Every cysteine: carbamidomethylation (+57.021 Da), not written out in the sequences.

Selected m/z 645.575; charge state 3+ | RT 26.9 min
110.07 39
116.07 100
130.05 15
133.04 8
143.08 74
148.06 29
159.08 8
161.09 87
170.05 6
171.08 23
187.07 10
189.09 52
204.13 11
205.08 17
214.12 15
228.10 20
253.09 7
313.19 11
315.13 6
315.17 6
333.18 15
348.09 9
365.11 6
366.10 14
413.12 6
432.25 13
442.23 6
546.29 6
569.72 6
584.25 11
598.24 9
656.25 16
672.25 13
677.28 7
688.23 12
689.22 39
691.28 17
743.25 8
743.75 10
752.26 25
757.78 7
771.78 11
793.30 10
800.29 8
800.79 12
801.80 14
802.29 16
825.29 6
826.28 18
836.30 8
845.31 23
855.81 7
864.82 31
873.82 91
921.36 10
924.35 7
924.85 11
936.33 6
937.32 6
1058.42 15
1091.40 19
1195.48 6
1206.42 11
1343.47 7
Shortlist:
- STGSVCHDHQ(deam)HHGECGE [medium, 80%]
Observed mass: 1933.703 Da
Identified fragments:
- 148.06: y1
- 205.08: y2
- 365.11: y3
- 688.23: y6
- 825.29: y7
- 1091.40: y9
- 1206.42: y10
- 1343.47: y11
- 672.25: y11^2
- 752.26: y12^2
- 801.80: y13^2
- 845.31: y14^2
- 873.82: y15^2
- 924.35: y16^2
- 189.09: b2
- 130.05: y1-H2O
- 187.07: y2-H2O
- 936.33: y8-H2O
- 937.32: y8-NH3
- 743.25: y12-H2O^2
- 743.75: y12-NH3^2
- 836.30: y14-H2O^2
- 864.82: y15-H2O^2
- 171.08: b2-H2O
- 228.10: b3-H2O
- 315.13: b4-H2O
- 161.09: a2
- 159.08: internal-TG
- 253.09: internal-HD
- 413.12: internal-CHD
- 110.07: H immonium
- 133.04: C(cam) immonium
- 802.29: y13^2 M+1
- 924.85: y16^2 M+1

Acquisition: enzyme=trypsin. Mass spectrometer Orbitrap Exploris 480, fragmentation HCD.